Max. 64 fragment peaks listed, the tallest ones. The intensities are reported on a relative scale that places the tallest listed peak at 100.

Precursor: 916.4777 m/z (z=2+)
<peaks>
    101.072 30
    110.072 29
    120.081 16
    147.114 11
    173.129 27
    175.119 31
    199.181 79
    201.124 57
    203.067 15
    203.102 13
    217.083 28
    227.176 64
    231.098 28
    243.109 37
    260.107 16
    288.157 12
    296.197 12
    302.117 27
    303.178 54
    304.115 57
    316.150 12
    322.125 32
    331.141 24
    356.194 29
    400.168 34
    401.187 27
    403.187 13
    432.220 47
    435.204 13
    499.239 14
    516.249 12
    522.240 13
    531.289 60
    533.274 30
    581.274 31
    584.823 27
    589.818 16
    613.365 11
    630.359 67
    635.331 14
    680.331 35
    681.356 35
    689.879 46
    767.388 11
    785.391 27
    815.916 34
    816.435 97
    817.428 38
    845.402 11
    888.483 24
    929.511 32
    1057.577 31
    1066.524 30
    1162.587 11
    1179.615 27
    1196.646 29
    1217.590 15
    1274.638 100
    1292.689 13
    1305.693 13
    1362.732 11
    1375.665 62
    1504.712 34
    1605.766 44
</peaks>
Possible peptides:
  QNLNQVK[+58.0055]NSLLSLSDT (about even)
Observed mass: 1830.941 Da
Annotation:
m/z 304.115: y3-H2O+
m/z 817.428: y8-H2O+
m/z 243.109: b2+
m/z 680.331: b6-NH3+
m/z 322.125: y3+
m/z 581.274: b5-NH3+
m/z 1066.524: b9-H2O+
m/z 101.072: a1+
m/z 356.194: b3+
m/z 217.083: y2-H2O+
m/z 1179.615: b10-H2O+
m/z 635.331: y6+
m/z 435.204: y4+
m/z 522.240: y5+
m/z 1292.689: b11-H2O+
m/z 403.187: internal SLSD
m/z 316.150: internal LSD
m/z 288.157: internal SLS
m/z 1362.732: y12+

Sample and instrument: The sample: organism: Gallus gallus; fraction: high-pH fraction 7. Digestion protease: trypsin. Instrument: Q Exactive; fragmentation: HCD.